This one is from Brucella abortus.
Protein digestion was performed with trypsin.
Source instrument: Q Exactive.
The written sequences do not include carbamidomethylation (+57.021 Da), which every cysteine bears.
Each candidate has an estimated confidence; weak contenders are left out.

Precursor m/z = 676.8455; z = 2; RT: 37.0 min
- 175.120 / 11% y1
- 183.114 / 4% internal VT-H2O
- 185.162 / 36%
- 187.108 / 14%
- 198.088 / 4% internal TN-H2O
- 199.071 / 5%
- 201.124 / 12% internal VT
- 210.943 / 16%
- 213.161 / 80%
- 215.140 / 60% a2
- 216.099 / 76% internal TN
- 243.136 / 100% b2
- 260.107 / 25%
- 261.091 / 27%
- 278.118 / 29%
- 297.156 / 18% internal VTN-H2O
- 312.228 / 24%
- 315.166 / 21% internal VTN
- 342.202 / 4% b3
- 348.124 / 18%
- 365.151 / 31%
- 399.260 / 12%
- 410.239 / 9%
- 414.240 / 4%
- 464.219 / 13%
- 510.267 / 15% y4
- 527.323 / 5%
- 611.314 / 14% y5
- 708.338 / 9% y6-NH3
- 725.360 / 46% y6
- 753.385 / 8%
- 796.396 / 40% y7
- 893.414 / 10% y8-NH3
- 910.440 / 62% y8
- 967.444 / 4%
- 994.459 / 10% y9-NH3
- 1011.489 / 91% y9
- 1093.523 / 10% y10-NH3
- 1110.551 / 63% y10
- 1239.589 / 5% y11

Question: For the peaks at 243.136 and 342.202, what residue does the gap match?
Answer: It works out to 99.066, which fits valine (V) (residue mass 99.068).

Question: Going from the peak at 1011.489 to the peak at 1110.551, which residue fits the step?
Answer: Gap 99.062: valine (V), residue mass 99.068.

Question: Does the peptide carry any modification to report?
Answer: Negative.

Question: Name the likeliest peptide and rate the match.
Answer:
#1 LEVTNANTSFTR | 0.99

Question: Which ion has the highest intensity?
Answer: Identity of m/z 243.136: b2 - the first 2 residues (LE), charge 1+.

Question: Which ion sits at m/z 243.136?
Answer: For m/z 243.136, the assignment is b2: the first 2 residues (LE), charge 1+.

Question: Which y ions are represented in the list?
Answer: y1, y4, y5, y6, y7, y8, y9, y10 and y11.

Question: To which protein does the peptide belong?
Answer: Phosphoribosylformylglycinamidine synthase subunit PurQ (purQ, Q57DR5), residues 118 to 129.